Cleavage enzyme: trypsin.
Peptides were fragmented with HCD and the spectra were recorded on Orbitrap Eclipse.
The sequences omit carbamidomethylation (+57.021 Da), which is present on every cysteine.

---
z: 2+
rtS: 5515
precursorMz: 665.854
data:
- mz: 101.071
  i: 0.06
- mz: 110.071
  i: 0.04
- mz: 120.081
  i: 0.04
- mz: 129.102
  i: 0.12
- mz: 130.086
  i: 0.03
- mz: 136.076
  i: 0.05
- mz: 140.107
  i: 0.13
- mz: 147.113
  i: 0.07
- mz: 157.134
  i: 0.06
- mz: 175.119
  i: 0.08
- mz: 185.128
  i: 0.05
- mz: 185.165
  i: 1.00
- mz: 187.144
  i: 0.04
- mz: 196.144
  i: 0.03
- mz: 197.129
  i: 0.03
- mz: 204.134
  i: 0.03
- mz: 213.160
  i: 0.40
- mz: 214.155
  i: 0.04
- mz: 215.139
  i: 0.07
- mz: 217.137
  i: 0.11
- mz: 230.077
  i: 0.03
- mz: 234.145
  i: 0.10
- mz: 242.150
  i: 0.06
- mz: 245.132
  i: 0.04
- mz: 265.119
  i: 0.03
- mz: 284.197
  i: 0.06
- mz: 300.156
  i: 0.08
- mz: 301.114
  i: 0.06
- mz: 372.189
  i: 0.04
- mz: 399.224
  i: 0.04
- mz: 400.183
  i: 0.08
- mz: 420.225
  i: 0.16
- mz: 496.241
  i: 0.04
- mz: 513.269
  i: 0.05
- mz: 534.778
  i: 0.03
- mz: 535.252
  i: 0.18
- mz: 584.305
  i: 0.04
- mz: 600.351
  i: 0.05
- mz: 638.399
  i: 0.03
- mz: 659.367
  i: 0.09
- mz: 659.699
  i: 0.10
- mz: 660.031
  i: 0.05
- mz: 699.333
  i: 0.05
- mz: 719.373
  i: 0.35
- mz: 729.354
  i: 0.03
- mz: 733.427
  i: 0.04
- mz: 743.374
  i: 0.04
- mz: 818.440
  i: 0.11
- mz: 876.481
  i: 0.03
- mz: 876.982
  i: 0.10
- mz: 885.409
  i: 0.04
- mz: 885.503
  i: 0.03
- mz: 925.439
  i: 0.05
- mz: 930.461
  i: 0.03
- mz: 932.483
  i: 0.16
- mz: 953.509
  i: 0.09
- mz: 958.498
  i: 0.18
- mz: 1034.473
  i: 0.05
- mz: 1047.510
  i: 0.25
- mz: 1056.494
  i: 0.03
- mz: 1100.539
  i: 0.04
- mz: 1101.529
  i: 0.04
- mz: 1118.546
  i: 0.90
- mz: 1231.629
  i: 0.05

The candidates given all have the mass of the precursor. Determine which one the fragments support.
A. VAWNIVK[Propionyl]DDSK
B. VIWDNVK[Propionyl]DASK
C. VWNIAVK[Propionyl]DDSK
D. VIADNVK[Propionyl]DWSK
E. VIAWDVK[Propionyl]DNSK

The answer is D. The number of matched b and y ions is 3 for A, 6 for B, 4 for C, 14 for D and 7 for E.

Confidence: highly likely, 90%
What each peak is:
147.113	y1 +K
234.145	y2 +S
420.225	y3 +W
535.252	y4 +D
719.373	y5 +K[Propionyl]
818.440	y6 +V
932.483	y7 +N
1047.510	y8 +D
1118.546	y9 +A
1231.629	y10 +I
213.160	b2 +VI
284.197	b3 +A
399.224	b4 +D
513.269	b5 +N
129.102	y1-H2O
130.086	y1-NH3
1100.539	y9-H2O
1101.529	y9-NH3
496.241	b5-NH3
185.165	a2
157.134	internal-IA-CO
185.128	internal-IA
230.077	internal-DN
300.156	internal-K[Propionyl]D
301.114	internal-ADN
400.183	internal-ADNV